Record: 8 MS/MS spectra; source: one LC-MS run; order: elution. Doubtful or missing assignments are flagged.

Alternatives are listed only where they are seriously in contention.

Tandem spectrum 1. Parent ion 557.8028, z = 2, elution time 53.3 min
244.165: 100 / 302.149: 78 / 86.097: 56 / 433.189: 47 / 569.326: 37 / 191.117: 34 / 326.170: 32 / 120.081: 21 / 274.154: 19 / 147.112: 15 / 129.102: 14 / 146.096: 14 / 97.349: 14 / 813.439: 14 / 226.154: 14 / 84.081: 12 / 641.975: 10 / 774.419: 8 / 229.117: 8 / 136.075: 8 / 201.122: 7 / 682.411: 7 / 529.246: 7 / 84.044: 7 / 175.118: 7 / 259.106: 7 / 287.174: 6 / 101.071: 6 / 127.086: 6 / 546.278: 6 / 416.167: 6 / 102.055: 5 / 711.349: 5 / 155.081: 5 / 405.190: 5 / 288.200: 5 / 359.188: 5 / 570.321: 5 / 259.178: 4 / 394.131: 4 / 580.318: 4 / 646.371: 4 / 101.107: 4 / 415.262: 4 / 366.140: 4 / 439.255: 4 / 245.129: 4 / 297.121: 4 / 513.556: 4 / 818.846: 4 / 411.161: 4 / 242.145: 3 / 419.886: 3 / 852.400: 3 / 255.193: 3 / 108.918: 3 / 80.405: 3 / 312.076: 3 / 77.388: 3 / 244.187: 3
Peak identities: y1 +K at 147.112 | y2 +P at 244.165 | y3 +D at 359.188 | y5 +PL at 569.326 | y6 +I at 682.411 | b2 +(+26)-FQ at 302.149 | b3 +M at 433.189 | b4 +I at 546.278 | y1-H2O at 129.102 | y2-H2O at 226.154 | b4-NH3 at 529.246 | a1 at 146.096 | a2 at 274.154 | a3 at 405.190 | internal LD-CO at 201.122 | internal LD at 229.117 | internal MI at 245.129 | internal PLD at 326.170 | internal IPLD at 439.255 | imm(Q-NH3) at 84.044 | imm(K-NH3) at 84.081 | imm(L/I) at 86.097 | imm(Q) at 101.071 | imm(K) at 101.107 | imm(F) at 120.081
Ranked matches:
#1 (+26)-FQMIPLDPK (probable, 90%)
Modifications: an acetaldehyde adduct on the N-terminus
Monoisotopic mass: 1113.5893 Da
Explained intensity: 71%
Bonds covered: 6 of 8
Order not shown by the fragments: F1-Q2, P5-L6

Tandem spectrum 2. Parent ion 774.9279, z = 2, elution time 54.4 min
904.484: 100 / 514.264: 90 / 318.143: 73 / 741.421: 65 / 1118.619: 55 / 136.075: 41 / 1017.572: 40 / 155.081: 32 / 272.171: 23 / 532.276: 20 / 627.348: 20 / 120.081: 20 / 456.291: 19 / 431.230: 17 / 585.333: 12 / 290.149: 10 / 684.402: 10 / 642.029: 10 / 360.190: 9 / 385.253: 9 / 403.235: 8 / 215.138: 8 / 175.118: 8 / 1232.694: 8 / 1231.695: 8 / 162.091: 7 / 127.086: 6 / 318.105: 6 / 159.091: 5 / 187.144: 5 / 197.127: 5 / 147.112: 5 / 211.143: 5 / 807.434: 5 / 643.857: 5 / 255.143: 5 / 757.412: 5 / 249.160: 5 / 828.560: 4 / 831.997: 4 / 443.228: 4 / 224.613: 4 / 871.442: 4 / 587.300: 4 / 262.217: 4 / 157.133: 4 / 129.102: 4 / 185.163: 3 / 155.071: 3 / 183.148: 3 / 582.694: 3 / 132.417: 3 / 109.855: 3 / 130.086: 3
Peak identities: y1 +R at 175.118 | y2 +P at 272.171 | y3 +L at 385.253 | y4 +A at 456.291 | y5 +E at 585.333 | y6 +V at 684.402 | y7 +G at 741.421 | y8 +Y at 904.484 | y9 +L at 1017.572 | y10 +T at 1118.619 | y11 +L at 1231.695 | b2 +(+26)-AG at 155.081 | b3 +Y at 318.143 | b4 +L at 431.230 | b5 +T at 532.276 | y2-NH3 at 255.143 | b5-H2O at 514.264 | b6-H2O at 627.348 | a2 at 127.086 | a3 at 290.149 | a4 at 403.235 | internal LP-CO at 183.148 | internal LT-CO at 187.144 | internal LT-H2O at 197.127 | internal LP at 211.143 | internal LT at 215.138 | imm(Y) at 136.075 | y11 13C at 1232.694
Ranked matches:
#1 (+26)-AGYLTLYGVEALPR (probable, 90%)
Modifications: an acetaldehyde adduct on the N-terminus
Monoisotopic mass: 1547.8348 Da
Explained intensity: 84%
Bonds covered: 12 of 13
Order not shown by the fragments: A1-G2

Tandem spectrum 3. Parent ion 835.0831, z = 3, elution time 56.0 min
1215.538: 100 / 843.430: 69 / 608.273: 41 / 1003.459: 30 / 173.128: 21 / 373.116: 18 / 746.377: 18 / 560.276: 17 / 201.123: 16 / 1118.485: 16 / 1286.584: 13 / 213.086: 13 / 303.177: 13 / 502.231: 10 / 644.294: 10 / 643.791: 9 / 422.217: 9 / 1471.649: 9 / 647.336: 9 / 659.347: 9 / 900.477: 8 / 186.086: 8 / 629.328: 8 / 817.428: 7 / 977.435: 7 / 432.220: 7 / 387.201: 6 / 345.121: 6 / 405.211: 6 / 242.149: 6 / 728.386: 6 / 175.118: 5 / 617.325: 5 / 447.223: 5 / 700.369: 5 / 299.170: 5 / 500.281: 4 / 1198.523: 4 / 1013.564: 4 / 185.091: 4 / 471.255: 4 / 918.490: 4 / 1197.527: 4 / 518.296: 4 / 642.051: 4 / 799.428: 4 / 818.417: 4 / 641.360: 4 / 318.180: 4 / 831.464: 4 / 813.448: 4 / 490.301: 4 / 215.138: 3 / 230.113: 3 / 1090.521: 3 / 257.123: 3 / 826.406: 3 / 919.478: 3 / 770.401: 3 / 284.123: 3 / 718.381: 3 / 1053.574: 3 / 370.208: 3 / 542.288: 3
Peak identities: y1 +R at 175.118 | y2 +Q at 303.177 | y3 +E at 432.220 | y4 +Q at 560.276 | y5 +V at 659.347 | y6 +S at 746.377 | y7 +P at 843.430 | y7^2+ at 422.217 | y8 +C(cam) at 1003.459 | y8^2+ at 502.231 | y9 +D at 1118.485 | y10 +P at 1215.538 | y10^2+ at 608.273 | y11 +A at 1286.584 | y11^2+ at 643.791 | y13 +GQ at 1471.649 | b2 +SL at 201.123 | b4 +FG at 405.211 | b5 +L at 518.296 | b6 +E at 647.336 | b9 +VAT at 918.490 | y7-NH3 at 826.406 | y10-H2O at 1197.527 | b4-H2O at 387.201 | b5-H2O at 500.281 | b6-H2O at 629.328 | b8-H2O at 799.428 | b9-H2O at 900.477 | b10-H2O at 1013.564 | a2 at 173.128 | a5 at 490.301 | internal PS at 185.091 | internal GQ at 186.086 | internal PD at 213.086 | internal TL at 215.138 | internal GQA at 257.123 | internal APD at 284.123 | internal LGQ at 299.170 | internal LFG at 318.180 | internal C(cam)PS at 345.121 | internal LGQA at 370.208 | internal PDC(cam) at 373.116 | internal FGLE at 447.223 | y11^2+ 13C at 644.294 | y10-H2O 13C at 1198.523
Ranked matches:
#1 SLFGLEVATLGQAPDC(cam)PSVQEQR via the M+1 peak (confident, 99%)
Modifications: carbamidomethylation on C16
Monoisotopic mass: 2501.2220 Da
Explained intensity: 88%
Bonds covered: 17 of 22
Order not shown by the fragments: S1-L2, F3-G4, V7-T9, G11-Q12

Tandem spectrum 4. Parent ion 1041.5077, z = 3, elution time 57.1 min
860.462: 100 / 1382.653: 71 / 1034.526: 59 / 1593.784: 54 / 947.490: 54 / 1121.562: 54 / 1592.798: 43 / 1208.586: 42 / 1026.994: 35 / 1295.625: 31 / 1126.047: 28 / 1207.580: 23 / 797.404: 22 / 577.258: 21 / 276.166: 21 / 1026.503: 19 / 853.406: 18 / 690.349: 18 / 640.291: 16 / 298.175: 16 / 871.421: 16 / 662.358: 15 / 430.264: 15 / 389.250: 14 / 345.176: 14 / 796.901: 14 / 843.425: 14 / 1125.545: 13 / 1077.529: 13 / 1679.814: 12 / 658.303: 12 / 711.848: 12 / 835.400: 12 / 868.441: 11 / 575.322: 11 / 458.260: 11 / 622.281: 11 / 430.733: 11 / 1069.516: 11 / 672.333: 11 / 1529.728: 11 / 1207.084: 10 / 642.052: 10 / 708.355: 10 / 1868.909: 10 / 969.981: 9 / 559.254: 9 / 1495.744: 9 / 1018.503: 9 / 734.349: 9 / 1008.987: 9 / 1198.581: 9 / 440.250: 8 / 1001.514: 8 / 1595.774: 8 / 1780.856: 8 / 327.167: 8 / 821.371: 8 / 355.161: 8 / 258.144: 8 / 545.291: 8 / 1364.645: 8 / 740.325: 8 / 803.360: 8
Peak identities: y2 +TR at 276.166 | y3 +L at 389.250 | y4 +W at 575.322 | y5 +S at 662.358 | y7 +PT at 860.462 | y7^2+ at 430.733 | y8 +S at 947.490 | y9 +S at 1034.526 | y10 +S at 1121.562 | y11 +S at 1208.586 | y12 +S at 1295.625 | y13 +S at 1382.653 | y14 +I at 1495.744 | y15 +P at 1592.798 | y15^2+ at 796.901 | y16 +S at 1679.814 | y17 +T at 1780.856 | y20^2+ +PSS at 1026.503 | y22^2+ +PT at 1125.545 | y23^2+ +Y at 1207.084 | b4 at 345.176 | b5 +L at 458.260 | b6 +S at 545.291 | b7 +Y at 708.355 | b8 +Y at 871.421 | b10 +PT at 1069.516 | y7-NH3 at 843.425 | y13-H2O at 1364.645 | y23-NH3^2+ at 1198.581 | b4-H2O at 327.167 | b5-H2O at 440.250 | b7-H2O at 690.349 | b8-H2O at 853.406 | a5 at 430.264 | internal SLG at 258.144 | internal SPI at 298.175 | y15^2+ 13C at 797.404 | y22^2+ 13C at 1126.047 | y23^2+ 13C at 1207.580
Ranked matches:
#1 SSLGLSYYPTPSSTSPISSSSSSPTSWLTR via the M+2 peak (confident, 99%)
Modifications: none
Monoisotopic mass: 3119.4935 Da
Explained intensity: 72%
Bonds covered: 21 of 29
Order not shown by the fragments: S1-G4, P9-T10, P11-S13, P24-T25, T29-R30

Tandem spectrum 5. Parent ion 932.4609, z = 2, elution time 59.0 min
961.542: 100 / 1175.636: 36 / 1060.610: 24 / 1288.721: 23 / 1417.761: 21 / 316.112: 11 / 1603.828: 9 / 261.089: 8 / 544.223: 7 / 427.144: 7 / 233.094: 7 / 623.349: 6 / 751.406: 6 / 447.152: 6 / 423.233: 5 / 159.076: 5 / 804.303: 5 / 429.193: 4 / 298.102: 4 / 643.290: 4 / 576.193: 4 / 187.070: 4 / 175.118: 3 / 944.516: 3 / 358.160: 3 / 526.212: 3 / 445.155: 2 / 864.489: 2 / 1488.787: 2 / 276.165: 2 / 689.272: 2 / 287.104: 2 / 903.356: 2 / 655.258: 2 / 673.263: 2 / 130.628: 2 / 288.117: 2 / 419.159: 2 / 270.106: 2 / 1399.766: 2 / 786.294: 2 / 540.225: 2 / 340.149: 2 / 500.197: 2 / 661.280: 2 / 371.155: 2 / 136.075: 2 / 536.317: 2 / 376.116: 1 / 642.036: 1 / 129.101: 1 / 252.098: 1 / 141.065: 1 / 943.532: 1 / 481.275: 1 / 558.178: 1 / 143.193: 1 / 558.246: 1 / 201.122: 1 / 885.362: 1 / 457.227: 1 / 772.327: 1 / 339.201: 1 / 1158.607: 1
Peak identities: y1 +R at 175.118 | y2 +T at 276.165 | y3 +F at 423.233 | y4 +I at 536.317 | y5 +S at 623.349 | y6 +Q at 751.406 | y7 +I at 864.489 | y8 +P at 961.542 | y8^2+ at 481.275 | y9 +V at 1060.610 | y10 +D at 1175.636 | y11 +L at 1288.721 | y12 +E at 1417.761 | y13 +A at 1488.787 | y14 +N(deam) at 1603.828 | b2 +ME at 261.089 | b3 +N(deam) at 376.116 | b4 +A at 447.152 | b5 +E at 576.193 | b6 +L at 689.272 | b7 +D at 804.303 | y8-H2O at 943.532 | y8-NH3 at 944.516 | y10-NH3 at 1158.607 | b5-H2O at 558.178 | b7-H2O at 786.294 | b8-H2O at 885.362 | a2 at 233.094 | a4 at 419.159 | a6 at 661.280 | internal N(deam)A-CO at 159.076 | internal N(deam)A at 187.070 | internal SI at 201.122 | internal EN(deam)A-H2O at 298.102 | internal EN(deam)A at 316.112 | internal PIQ at 339.201 | internal ELD-H2O at 340.149 | internal ELD at 358.160 | internal N(deam)AEL at 429.193 | internal EN(deam)AE at 445.155 | internal ELDV at 457.227
Ranked matches:
#1 MEN(deam)AELDVPIQSIFTR (confident, 99%)
Modifications: deamidation on N3
Monoisotopic mass: 1862.9084 Da
Explained intensity: 86%
Bonds covered: 14 of 15
Order not shown by the fragments: M1-E2

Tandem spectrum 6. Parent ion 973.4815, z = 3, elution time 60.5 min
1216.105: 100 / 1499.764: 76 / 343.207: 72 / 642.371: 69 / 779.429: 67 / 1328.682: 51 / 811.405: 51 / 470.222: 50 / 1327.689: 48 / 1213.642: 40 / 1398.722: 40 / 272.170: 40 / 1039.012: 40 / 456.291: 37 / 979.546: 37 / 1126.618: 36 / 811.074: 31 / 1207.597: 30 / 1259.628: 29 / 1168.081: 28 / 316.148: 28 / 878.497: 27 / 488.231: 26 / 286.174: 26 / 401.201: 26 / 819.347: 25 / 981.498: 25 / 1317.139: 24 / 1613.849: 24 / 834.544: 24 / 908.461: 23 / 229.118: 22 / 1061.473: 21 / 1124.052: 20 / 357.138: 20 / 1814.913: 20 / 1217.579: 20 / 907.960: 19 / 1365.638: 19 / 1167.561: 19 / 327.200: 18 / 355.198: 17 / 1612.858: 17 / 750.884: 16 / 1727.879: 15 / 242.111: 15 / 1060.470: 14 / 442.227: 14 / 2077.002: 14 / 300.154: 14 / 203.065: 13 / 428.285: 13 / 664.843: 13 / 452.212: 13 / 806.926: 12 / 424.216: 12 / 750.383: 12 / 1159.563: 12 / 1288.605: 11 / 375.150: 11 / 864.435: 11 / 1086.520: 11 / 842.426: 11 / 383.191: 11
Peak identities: -
Ranked matches: no reliable match

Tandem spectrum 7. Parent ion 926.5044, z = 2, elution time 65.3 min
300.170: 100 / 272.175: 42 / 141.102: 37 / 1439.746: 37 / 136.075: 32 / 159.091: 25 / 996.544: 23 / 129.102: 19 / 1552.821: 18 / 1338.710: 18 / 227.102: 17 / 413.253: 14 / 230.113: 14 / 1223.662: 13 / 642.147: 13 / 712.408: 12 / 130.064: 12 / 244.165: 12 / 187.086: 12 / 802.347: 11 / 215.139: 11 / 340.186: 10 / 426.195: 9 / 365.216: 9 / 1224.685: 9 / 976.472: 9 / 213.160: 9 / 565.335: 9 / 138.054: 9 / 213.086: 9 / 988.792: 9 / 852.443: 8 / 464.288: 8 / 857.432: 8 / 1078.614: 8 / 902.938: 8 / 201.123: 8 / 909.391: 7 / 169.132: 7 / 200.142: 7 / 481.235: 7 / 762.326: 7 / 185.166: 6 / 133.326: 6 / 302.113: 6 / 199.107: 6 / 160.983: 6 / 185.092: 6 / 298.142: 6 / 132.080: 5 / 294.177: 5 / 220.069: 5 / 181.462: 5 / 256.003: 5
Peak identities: y3 +FAK at 365.216 | y4 +V at 464.288 | y5 +T at 565.335 | y6 +F at 712.408 | y9 +ANV at 996.544 | y12 +GGI at 1223.662 | y13 +N(deam) at 1338.710 | y14 +T at 1439.746 | y15 +I at 1552.821 | b2 +IW at 300.170 | b3 +I at 413.253 | y1-H2O at 129.102 | y2-NH3 at 201.123 | a2 at 272.175 | internal IT at 215.139 | imm(W) at 159.091
Ranked matches:
#1 IWITN(deam)GGIANVFTVFAK (confident, 99%)
Modifications: deamidation on N5
Monoisotopic mass: 1850.9931 Da
Explained intensity: 50%
Bonds covered: 9 of 16
Order not shown by the fragments: I1-W2, G6-I8, A9-V11, F15-K17

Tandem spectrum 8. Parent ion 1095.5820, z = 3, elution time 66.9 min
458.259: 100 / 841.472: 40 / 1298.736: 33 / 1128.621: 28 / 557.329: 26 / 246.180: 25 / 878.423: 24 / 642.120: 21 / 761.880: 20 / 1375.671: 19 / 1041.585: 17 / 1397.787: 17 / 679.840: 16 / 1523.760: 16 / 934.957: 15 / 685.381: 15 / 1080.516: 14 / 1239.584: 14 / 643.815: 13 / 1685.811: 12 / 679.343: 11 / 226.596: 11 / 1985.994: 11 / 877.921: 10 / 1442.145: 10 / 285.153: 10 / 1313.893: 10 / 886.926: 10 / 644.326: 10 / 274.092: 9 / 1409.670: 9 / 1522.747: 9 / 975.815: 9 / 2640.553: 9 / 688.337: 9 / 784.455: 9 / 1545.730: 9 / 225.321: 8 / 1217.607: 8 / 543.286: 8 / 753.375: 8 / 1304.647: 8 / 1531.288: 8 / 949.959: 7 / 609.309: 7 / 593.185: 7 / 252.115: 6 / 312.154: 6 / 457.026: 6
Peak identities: y2 +VK at 246.180 | y4 +PD at 458.259 | y5 +V at 557.329 | y6 +Q at 685.381 | y7 +V at 784.455 | y8 +G at 841.472 | y10 +SL at 1041.585 | y11 +S at 1128.621 | y13 +GL at 1298.736 | y14 +V at 1397.787 | b5 at 543.286 | b11 at 1217.607 | b11^2+ at 609.309 | b12 +S at 1304.647 | b13 +A at 1375.671 | b13^2+ at 688.337 | b14 +F at 1522.747 | b14^2+ at 761.880 | b15 +Y at 1685.811 | b16^2+ +S at 886.926 | b12-H2O^2+ at 643.815 | b13-H2O^2+ at 679.343 | b13-NH3^2+ at 679.840 | b14-NH3^2+ at 753.375 | b16-H2O^2+ at 877.921 | b16-NH3^2+ at 878.423 | b17-NH3^2+ at 934.957 | internal GVQ at 285.153 | internal VPD at 312.154 | b14 13C at 1523.760
Ranked matches:
#1 ASLDRPFTSLESAFYSIVGLSSLGVQVPDVK via the M+2 peak (confident, 99%)
Modifications: none
Monoisotopic mass: 3281.7184 Da
Explained intensity: 75%
Bonds covered: 17 of 30
Order not shown by the fragments: A1-R5, P6-E11, G19-L20, S22-L23, P28-D29, V30-K31

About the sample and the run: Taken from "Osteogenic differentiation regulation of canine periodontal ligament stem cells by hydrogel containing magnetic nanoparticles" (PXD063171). Taxonomy: Canis lupus lupus. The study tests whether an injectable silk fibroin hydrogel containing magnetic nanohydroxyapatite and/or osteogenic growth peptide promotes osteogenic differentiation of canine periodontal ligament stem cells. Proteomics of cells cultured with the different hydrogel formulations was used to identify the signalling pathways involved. Recorded for this sample: material: periodontal ligament stem cells. The digest was prepared with trypsin. Measured on Q Exactive.